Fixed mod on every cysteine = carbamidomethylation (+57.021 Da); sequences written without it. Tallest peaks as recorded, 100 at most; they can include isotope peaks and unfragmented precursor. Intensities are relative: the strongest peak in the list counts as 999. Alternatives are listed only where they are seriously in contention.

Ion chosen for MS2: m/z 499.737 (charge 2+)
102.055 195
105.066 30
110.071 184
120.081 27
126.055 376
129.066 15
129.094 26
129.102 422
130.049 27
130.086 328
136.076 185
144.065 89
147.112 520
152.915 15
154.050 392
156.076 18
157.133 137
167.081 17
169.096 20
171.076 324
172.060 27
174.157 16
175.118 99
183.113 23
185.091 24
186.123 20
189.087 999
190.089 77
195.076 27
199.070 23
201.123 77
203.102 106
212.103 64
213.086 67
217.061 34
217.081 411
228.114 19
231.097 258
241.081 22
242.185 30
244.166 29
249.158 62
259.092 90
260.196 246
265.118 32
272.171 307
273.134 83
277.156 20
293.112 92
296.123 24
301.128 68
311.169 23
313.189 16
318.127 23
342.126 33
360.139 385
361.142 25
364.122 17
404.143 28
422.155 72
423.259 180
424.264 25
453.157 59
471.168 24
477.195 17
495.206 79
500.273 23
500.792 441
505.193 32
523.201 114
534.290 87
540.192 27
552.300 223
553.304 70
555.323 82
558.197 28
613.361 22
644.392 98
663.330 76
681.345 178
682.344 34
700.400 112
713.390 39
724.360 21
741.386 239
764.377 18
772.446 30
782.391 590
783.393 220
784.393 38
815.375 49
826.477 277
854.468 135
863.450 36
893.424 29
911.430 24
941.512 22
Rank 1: SETEEYLK
Confidence: confident
Lower-ranked matches: none found
Chemical formula: C43H67N9O18
Explained intensity: 59%
Cleavages seen: 7 of 7
Order taken from the database: none
Annotation: 147.11 is y1; 260.20 is y2; 423.26 is y3; 552.30 is y4; 681.35 is y5; 782.39 is y6; 911.43 is y7; 217.08 is b2; 318.13 is b3; 129.10 is y1-18; 130.09 is y1-17; 242.19 is y2-18; 534.29 is y4-18; 663.33 is y5-18; 764.38 is y6-18; 893.42 is y7-18; 199.07 is b2-18; 558.20 is b5-18; 189.09 is a2; 203.10 is internal ET-28; 213.09 is internal ET-18; 231.10 is internal ET; 241.08 is internal EE-18; 249.16 is internal YL-28; 259.09 is internal EE; 265.12 is internal EY-28; 277.16 is internal YL; 293.11 is internal EY; 342.13 is internal ETE-18; 360.14 is internal ETE; 404.14 is internal EEY-18; 422.16 is internal EEY; 523.20 is internal TEEY; 102.06 is imm(E); 136.08 is imm(Y); 190.09 is a2 M+1; 361.14 is internal ETE M+1; 424.26 is y3 M+1; 553.30 is y4 M+1; 682.34 is y5 M+1; 783.39 is y6 M+1; 784.39 is y6 M+2

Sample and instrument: The sample was digested using trypsin. The data come from Q Exactive.